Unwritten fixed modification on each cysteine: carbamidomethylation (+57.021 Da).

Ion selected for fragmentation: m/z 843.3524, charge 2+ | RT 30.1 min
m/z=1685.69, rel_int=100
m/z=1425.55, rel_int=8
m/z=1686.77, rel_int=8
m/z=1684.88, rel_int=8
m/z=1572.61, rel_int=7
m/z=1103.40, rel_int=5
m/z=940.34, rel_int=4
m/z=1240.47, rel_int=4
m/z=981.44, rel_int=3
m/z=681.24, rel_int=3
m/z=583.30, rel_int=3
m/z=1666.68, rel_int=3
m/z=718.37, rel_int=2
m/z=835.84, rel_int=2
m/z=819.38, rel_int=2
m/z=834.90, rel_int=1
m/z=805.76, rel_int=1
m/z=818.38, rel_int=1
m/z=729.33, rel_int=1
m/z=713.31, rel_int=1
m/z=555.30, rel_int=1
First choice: IFGQHYQMGCECR
Match probability: 99%
Modifications: only the fixed ones
Elemental formula: C70H104N22O21S3
Intensity explained: 80%
Backbone bonds with an ion: 6 of 12
Neutral mass: 1684.690 Da
Stretches of unproven order: G3-Q4, Q7-M8, G9-R13
Ion assignments:
a5: 555.30
b5: 583.30
y5: 681.24
b6-NH3: 729.33
y7: 940.34
y8: 1103.40
y9: 1240.47
y11: 1425.55
y12: 1572.61
precursor: 1685.69

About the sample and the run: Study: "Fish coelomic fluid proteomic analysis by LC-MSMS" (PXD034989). The study characterises the proteome of rainbow trout coelomic fluid and looks for proteins that explain why salmonid eggs stay viable after ovulation. Coelomic fluid from three salmonid species was compared with ovarian fluid from non-salmonid fishes. Rainbow trout coelomic fluid was also fractionated by gel filtration and anion exchange, and the fractions that preserved egg viability were analysed. The proteins were cleaved with trypsin. MS instrument: timsTOF Pro.